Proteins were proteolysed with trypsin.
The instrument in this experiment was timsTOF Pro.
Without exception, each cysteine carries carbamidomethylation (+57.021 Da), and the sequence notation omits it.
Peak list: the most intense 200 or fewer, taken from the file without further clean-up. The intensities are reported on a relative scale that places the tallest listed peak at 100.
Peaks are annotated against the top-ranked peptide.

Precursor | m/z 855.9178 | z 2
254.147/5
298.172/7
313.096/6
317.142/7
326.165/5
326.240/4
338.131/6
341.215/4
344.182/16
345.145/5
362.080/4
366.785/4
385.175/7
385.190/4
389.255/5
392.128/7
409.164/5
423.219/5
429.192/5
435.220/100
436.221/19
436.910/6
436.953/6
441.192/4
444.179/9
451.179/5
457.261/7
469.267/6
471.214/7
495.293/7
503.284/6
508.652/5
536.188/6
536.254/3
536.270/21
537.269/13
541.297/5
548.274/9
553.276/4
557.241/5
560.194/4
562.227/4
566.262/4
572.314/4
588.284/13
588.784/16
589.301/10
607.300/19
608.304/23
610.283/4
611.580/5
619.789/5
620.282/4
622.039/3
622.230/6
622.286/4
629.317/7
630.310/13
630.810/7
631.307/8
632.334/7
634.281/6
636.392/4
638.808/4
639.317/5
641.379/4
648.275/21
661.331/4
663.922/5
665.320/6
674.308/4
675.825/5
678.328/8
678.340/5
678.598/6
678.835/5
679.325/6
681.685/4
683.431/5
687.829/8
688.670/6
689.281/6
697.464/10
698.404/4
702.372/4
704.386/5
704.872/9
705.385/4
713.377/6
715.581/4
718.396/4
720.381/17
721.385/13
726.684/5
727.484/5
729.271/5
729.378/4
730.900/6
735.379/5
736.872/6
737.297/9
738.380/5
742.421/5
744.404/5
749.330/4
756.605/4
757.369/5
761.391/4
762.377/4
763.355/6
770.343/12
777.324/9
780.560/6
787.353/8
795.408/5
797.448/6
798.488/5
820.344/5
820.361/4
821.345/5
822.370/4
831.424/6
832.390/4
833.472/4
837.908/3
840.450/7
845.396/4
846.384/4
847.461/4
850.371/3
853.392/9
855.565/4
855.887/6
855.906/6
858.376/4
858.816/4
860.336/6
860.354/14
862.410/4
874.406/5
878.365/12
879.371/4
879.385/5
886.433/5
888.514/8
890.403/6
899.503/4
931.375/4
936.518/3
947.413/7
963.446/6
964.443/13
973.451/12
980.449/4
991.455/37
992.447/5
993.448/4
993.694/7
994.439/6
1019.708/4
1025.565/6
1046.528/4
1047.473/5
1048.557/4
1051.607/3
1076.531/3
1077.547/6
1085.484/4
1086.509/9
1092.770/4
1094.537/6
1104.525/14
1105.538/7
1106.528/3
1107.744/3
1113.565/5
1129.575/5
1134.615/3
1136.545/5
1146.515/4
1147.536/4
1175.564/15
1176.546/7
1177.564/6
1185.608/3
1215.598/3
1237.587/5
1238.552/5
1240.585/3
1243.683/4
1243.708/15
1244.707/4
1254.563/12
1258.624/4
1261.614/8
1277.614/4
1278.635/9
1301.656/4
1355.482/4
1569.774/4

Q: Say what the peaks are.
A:
ion	m/z
internal PVG	254.147
internal TPV	298.172
b3-H2O	326.165
b3	344.182
y4	435.220
y4 isotope	436.221
b4	457.261
y5	536.270
y5 isotope	537.269
y6-H2O	589.301
y6	607.300
y7-H2O	702.372
y7	720.381
y7 isotope	721.385
b6	777.324
y8	833.472
a7	850.371
b7-H2O	860.354
b7	878.365
b7 isotope	879.371
b8-H2O	973.451
b8	991.455
y10-H2O	1076.531
b9-H2O	1086.509
y10	1094.537
b9	1104.525
b9 isotope	1105.538
b10	1175.564
y11	1254.563
b11-H2O	1258.624

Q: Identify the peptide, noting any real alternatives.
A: TEIICCTLIATPVGY - 0.99

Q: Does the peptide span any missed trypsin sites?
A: No.

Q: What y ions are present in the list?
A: y4, y5, y6, y7, y8, y10 and y11.

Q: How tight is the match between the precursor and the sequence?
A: Referenced to the computed m/z of 855.9257, the error is -9.2 ppm.

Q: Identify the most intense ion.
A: That peak, m/z 435.220, is y4: the last 4 residues (PVGY), charge 1+.